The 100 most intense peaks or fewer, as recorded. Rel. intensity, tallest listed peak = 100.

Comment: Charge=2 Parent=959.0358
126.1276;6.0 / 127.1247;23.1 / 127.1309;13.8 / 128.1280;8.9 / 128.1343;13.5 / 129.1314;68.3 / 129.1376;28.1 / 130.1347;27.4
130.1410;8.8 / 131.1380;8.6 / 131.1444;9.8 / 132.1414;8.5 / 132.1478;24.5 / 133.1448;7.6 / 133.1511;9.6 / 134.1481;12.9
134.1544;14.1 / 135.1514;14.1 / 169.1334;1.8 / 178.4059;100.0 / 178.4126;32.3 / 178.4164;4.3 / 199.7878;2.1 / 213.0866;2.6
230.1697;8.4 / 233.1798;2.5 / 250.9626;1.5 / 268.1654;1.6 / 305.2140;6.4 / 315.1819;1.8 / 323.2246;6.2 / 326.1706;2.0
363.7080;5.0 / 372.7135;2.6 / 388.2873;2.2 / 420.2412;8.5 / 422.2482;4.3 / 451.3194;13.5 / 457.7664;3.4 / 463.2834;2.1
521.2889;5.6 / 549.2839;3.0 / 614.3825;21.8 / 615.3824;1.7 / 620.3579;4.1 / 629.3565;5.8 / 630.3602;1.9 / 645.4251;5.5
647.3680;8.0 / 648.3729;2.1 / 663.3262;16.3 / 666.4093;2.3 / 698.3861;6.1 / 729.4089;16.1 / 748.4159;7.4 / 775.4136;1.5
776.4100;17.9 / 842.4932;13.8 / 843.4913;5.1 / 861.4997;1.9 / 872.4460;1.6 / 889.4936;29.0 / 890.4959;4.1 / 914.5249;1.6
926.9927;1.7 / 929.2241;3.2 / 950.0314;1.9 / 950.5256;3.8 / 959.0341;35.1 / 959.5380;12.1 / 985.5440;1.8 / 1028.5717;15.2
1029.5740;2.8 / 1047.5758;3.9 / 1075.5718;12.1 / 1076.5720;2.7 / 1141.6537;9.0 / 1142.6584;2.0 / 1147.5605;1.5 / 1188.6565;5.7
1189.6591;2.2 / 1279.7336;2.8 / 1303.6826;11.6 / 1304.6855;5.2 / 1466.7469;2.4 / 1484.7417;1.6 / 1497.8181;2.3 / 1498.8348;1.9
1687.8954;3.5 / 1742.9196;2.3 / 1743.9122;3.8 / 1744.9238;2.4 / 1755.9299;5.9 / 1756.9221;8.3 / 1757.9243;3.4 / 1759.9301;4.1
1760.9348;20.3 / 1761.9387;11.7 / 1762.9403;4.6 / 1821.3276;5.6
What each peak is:
y1 +K[+304.2071] 451.3194
y2 +Y 614.3825
y3 +D 729.4089
y4 +L 842.4932
y5 +W 1028.5717
y6 +L 1141.6537
y9 +ENI 1497.8181
b1 +[+304.2071]-D 420.2412
b2 +E 549.2839
b3 +N 663.3262
b4 +I 776.4100
b5 +L 889.4936
b6 +W 1075.5718
b7 +L 1188.6565
b8 +D 1303.6826
b9 +Y 1466.7469
a2 521.2889
a4 748.4159
a5 861.4997
a6 1047.5758
precursor-H2O++ 950.0314
precursor-NH3++ 950.5256
precursor++ 959.0341
tag ion 305.2140
reporter 126.1276
reporter 127.1247
reporter 127.1309
reporter 128.1280
reporter 128.1343
reporter 129.1314
reporter 129.1376
reporter 130.1347
reporter 130.1410
reporter 131.1380
reporter 131.1444
reporter 132.1414
reporter 132.1478
reporter 133.1448
reporter 133.1511
reporter 134.1481
reporter 134.1544
reporter 135.1514
y2 M+1 615.3824
y4 M+1 843.4913
b5 M+1 890.4959
precursor++ M+1 959.5380
y5 M+1 1029.5740
b6 M+1 1076.5720
y6 M+1 1142.6584
b7 M+1 1189.6591
b8 M+1 1304.6855
Top candidate: [+304.2071]-DENILWLDYK[+304.2071] (prob. 0.99)
Modifications: a TMTpro tag on the N-terminus and a TMTpro tag on K10
Formula: C77[13C]14H139N15[15N]4O25
Precursor error: +1.6 ppm
Matched intensity: 66%
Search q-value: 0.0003
Observed mass: 1916.057 Da
Order not shown by the fragments: none

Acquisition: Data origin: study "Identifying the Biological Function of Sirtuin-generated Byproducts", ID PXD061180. Derived from Homo sapiens. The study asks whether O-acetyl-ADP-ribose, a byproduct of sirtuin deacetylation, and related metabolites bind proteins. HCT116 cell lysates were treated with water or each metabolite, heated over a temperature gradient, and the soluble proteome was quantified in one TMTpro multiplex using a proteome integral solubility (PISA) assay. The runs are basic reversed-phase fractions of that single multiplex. Protease: trypsin. Instrument used: Orbitrap Fusion Lumos. Fragmentation used: HCD.